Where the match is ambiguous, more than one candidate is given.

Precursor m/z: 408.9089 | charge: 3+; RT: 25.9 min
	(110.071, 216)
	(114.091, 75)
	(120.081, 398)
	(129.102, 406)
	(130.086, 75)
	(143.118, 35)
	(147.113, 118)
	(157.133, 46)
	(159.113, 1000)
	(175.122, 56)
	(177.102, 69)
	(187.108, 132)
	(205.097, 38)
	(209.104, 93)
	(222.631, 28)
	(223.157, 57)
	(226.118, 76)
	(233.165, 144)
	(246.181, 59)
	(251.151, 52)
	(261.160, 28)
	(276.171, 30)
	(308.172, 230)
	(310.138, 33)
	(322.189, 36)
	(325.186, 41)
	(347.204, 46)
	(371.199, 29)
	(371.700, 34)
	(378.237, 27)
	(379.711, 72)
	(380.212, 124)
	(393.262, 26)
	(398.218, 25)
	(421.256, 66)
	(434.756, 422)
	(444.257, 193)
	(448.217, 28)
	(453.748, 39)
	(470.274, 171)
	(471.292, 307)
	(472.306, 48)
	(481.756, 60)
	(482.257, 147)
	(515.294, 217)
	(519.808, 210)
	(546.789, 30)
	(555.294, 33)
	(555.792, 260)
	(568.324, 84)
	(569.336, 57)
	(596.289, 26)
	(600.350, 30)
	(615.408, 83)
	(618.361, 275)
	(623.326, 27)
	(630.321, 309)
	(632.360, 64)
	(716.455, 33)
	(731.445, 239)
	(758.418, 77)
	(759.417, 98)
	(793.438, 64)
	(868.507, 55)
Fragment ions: 147.113: y1 +K; 246.181: y2 +V; 471.292: y4 +PQ; 618.361: y5 +F; 731.445: y6 +I; 868.507: y7 +H; 434.756: y7^2; 470.274: y8^2 +A; 519.808: y9^2 +V; 187.108: b2 +SV; 129.102: y1-18; 130.086: y1-17; 481.756: b9-17^2; 159.113: a2; 209.104: internal-AH; 223.157: internal-HI-28; 226.118: internal-PQ; 251.151: internal-HI; 308.172: internal-VAH; 322.189: internal-AHI; 325.186: internal-PQV; 398.218: internal-HIF; 421.256: internal-VAHI; 110.071: immonium H; 120.081: immonium F
Proposed sequence: SVVAHIFPQVK
How sure: confident
Lower-ranked matches: none close
Mods: none
Calculated mass: 1223.7026 Da
Mass error: +1.8 ppm
Backbone bonds with an ion: 8 of 10
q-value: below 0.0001
From protein: ADP-L-glycero-D-manno-heptose-6-epimerase (hldD, B2UQ57)
Protein positions: 189-199
Precursor neutral mass: 1223.705 Da
Order taken from the database: S1-V2, P8-Q9
Likely also present: IFGFKDAPTAR, 3+, precursor 408.22. Ions: 261.160: b2; 347.204: y3; 444.257: y4; 515.294: y5; 630.321: y6; 758.418: y7

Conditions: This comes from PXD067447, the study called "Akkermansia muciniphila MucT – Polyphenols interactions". Sample origin: Akkermansia muciniphila ATCC BAA-835. Experimental condition: strain: MucT (ATCC BAA-835); material: cells; medium: basal medium; treatment: vehicle control; time: 21 h. The enzyme used for digestion was trypsin. Run on Orbitrap Exploris 480, fragmented with HCD.